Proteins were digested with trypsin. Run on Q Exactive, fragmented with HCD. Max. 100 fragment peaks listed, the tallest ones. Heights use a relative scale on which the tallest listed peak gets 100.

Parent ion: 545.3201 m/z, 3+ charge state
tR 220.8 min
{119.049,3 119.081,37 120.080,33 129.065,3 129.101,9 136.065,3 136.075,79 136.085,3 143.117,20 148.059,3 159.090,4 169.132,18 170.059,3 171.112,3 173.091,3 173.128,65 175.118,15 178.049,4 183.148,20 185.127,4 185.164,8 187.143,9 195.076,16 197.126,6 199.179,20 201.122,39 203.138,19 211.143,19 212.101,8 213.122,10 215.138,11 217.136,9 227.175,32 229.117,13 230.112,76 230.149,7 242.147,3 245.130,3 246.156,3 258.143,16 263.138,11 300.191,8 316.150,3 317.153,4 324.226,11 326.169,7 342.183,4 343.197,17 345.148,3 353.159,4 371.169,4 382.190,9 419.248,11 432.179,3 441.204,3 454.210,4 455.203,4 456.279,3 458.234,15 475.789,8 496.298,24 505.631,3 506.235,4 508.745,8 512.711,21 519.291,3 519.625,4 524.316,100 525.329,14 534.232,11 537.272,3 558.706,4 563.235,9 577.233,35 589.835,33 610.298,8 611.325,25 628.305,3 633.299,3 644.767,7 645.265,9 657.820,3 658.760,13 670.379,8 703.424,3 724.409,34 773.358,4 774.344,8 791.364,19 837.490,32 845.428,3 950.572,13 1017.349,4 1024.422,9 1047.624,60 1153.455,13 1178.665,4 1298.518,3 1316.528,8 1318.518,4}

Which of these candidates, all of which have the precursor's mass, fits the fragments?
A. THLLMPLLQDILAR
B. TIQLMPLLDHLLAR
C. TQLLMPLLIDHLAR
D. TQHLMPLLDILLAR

Result: C, TQLLMPLLIDHLAR.

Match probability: 99%
Peak identities:
- 175.118: y1
- 246.156: y2
- 496.298: y4
- 611.325: y5
- 724.409: y6
- 837.490: y7
- 419.248: y7²⁺
- 950.572: y8
- 475.789: y8²⁺
- 1047.624: y9
- 524.316: y9²⁺
- 1178.665: y10
- 589.835: y10²⁺
- 230.112: b2
- 343.197: b3
- 456.279: b4
- 212.101: b2-H2O
- 326.169: b3-NH3
- 324.226: PLL internal
- 342.183: LMP internal